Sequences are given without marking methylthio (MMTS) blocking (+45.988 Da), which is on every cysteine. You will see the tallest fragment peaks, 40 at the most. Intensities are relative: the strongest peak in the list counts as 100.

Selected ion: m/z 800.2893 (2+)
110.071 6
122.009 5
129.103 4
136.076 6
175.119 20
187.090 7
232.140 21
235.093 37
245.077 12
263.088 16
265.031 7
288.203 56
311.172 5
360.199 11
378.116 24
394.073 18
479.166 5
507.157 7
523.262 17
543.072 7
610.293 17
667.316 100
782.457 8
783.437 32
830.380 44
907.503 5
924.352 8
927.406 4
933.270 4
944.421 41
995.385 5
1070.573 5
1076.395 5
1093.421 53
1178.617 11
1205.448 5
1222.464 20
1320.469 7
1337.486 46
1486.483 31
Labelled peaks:
136.076 → Y immonium
175.119 → y1
232.140 → y2
235.093 → a2
245.077 → b2-H2O
263.088 → b2
265.031 → internal-CD
360.199 → y3
378.116 → b3
394.073 → internal-CDE
479.166 → a4
507.157 → b4
523.262 → y4
543.072 → internal-CDEC
610.293 → y5
667.316 → y6
830.380 → y7
933.270 → b7
944.421 → y8
1076.395 → y9-NH3
1093.421 → y9
1222.464 → y10
1320.469 → y11-NH3
1337.486 → y11
1486.483 → y12
Proposed peptides:
#1 ICDECNYGSYQGR [0.99]
Theoretical neutral mass: 1598.5622 Da; Intensity explained: 78%; Cleavages seen: 12 of 12; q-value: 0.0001; From protein: PHD finger-like domain-containing protein 5A (Phf5a, P83871); Residues: 45-57; Protein's organism: Rattus norvegicus; Observed mass: 1598.564 Da

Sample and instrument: The sample was prepared from Rattus norvegicus. Experimental condition: strain: BXH6 recombinant inbred; material: liver; genotype: Tuft1 nonsense mutant. Digestion enzyme: trypsin. Fragment spectra were generated by HCD and measured on Orbitrap Exploris 480.